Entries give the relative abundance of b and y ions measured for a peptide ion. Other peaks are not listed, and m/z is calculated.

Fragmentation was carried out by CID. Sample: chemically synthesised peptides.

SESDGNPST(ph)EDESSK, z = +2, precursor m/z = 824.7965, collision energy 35
mz 304.114 intens 4 "b3";
mz 321.177 intens 10 "y3";
mz 419.141 intens 9 "b4";
mz 450.219 intens 10 "y4";
mz 476.162 intens 5 "b5";
mz 481.671 intens 2 "y8(2+)";
mz 530.198 intens 2 "y9(2+)";
mz 565.246 intens 22 "y5";
mz 587.219 intens 3 "y10(2+)";
mz 590.205 intens 20 "b6";
mz 615.730 intens 3 "y11(2+)";
mz 687.258 intens 3 "b7";
mz 694.289 intens 12 "y6";
mz 716.759 intens 60 "y13(2+)";
mz 774.290 intens 3 "b8";
mz 781.281 intens 2 "y14(2+)";
mz 875.303 intens 7 "y7";
mz 955.304 intens 2 "b9";
mz 962.335 intens 11 "y8";
mz 1059.388 intens 100 "y9";
mz 1084.347 intens 6 "b10";
mz 1173.431 intens 5 "y10";
mz 1199.374 intens 5 "b11";
mz 1230.452 intens 18 "y11";
mz 1328.416 intens 6 "b12";
mz 1345.479 intens 4 "y12";
mz 1415.448 intens 3 "b13";
mz 1432.511 intens 7 "y13";
mz 1502.480 intens 8 "b14"

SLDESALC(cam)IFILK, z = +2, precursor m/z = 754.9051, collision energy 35
mz 260.197 intens 13 "y2";
mz 316.150 intens 9 "b3";
mz 373.281 intens 37 "y3";
mz 445.193 intens 9 "b4";
mz 453.778 intens 1 "y7(2+)";
mz 520.349 intens 73 "y4";
mz 532.225 intens 10 "b5";
mz 532.812 intens 2 "y9(2+)";
mz 603.262 intens 20 "b6";
mz 633.433 intens 24 "y5";
mz 654.847 intens 18 "y11(2+)";
mz 711.389 intens 1 "y12(2+)";
mz 716.346 intens 26 "b7";
mz 793.464 intens 100 "y6";
mz 876.377 intens 12 "b8";
mz 906.548 intens 98 "y7";
mz 977.585 intens 50 "y8";
mz 989.461 intens 34 "b9";
mz 1064.617 intens 54 "y9";
mz 1136.529 intens 32 "b10";
mz 1193.660 intens 15 "y10";
mz 1249.613 intens 23 "b11";
mz 1308.687 intens 30 "y11";
mz 1362.697 intens 18 "b12"

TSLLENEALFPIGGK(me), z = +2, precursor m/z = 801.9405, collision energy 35
mz 275.171 intens 9 "y3";
mz 302.171 intens 7 "b3";
mz 373.234 intens 8 "y7(2+)";
mz 388.255 intens 4 "y4";
mz 408.753 intens 3 "y8(2+)";
mz 415.255 intens 6 "b4";
mz 473.274 intens 1 "y9(2+)";
mz 485.308 intens 100 "y5";
mz 530.295 intens 10 "y10(2+)";
mz 544.298 intens 5 "b5";
mz 632.377 intens 91 "y6";
mz 651.359 intens 9 "y12(2+)";
mz 658.341 intens 8 "b6";
mz 707.901 intens 16 "y13(2+)";
mz 745.461 intens 35 "y7";
mz 751.417 intens 8 "y14(2+)";
mz 787.383 intens 20 "b7";
mz 816.498 intens 27 "y8";
mz 858.420 intens 14 "b8";
mz 945.540 intens 15 "y9";
mz 971.504 intens 33 "b9";
mz 1059.583 intens 29 "y10";
mz 1118.573 intens 41 "b10";
mz 1188.626 intens 21 "y11";
mz 1215.626 intens 1 "b11";
mz 1301.710 intens 6 "y12";
mz 1328.710 intens 11 "b12";
mz 1385.731 intens 3 "b13";
mz 1414.794 intens 3 "y13"